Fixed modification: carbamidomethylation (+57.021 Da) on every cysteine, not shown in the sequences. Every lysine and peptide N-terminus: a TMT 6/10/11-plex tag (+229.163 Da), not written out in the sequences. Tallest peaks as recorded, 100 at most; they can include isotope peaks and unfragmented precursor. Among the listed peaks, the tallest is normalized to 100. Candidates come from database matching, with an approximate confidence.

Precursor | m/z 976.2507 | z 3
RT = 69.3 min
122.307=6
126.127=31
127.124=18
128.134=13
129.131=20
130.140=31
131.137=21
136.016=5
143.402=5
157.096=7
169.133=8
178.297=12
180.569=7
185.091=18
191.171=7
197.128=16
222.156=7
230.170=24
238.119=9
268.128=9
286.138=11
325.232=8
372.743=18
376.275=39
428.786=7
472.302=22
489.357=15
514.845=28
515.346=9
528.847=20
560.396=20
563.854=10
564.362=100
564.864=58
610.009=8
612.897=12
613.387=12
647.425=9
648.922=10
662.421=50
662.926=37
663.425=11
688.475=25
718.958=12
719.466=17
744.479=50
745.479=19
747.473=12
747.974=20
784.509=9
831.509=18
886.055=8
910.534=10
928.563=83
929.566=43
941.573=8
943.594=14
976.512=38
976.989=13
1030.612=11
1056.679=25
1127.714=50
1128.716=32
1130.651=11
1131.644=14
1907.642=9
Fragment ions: y1 +K = 376.275; y2 +I = 489.357; y3 +A = 560.396; y4 +S = 647.425; y5 +P = 744.479; y5++ = 372.743; y6 +S = 831.509; y7 +P = 928.563; y9 +TT = 1130.651; b2 +TK = 688.475; b4++ +PA = 428.786; b5 +S = 943.594; b5++ = 472.302; b6 +L = 1056.679; b6++ = 528.847; b7 +A = 1127.714; b7++ = 564.362; b9++ +PV = 662.421; b10++ +L = 718.958; b11++ +G = 747.473; b19-H2O++ = 1131.644; int PS-CO = 157.096; int PV-CO = 169.133; int PS = 185.091; int PV = 197.128; int TPS-H2O = 268.128; int TPS = 286.138; int KPAS = 613.387; whole tag = 230.170; tag reporter = 126.127; tag reporter = 127.124; tag reporter = 128.134; tag reporter = 129.131; tag reporter = 130.140; tag reporter = 131.137; b7++ isotope = 564.864; b9++ isotope = 662.926; b9++ 2nd isotope = 663.425; b10++ isotope = 719.466; y5 isotope = 745.479; b11++ isotope = 747.974; y7 isotope = 929.566; b7 isotope = 1128.716
Top hit: TKPASLAPVLGTTTTTPSPSAIK
Assignment confidence: 99%
Mass error: -1.9 ppm | Explained intensity: 82% | Backbone bonds with an ion: 16 of 22 | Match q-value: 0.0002 | Source protein: Papillary Renal Cell carcinoma (Translocation-associated) (Prcc, Q9EQC8) | Location: 224-246 | Measured neutral mass: 2925.730 Da | Stretches of unproven order: T1-K2, P3-A4, P8-V9

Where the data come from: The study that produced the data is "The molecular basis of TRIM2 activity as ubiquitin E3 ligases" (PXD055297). The study's record names Homo sapiens and Mus musculus. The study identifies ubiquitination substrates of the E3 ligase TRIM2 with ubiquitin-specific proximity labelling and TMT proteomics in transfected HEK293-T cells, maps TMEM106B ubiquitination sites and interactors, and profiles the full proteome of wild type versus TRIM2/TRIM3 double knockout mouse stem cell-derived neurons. Digested with trypsin. Fragmentation type: HCD.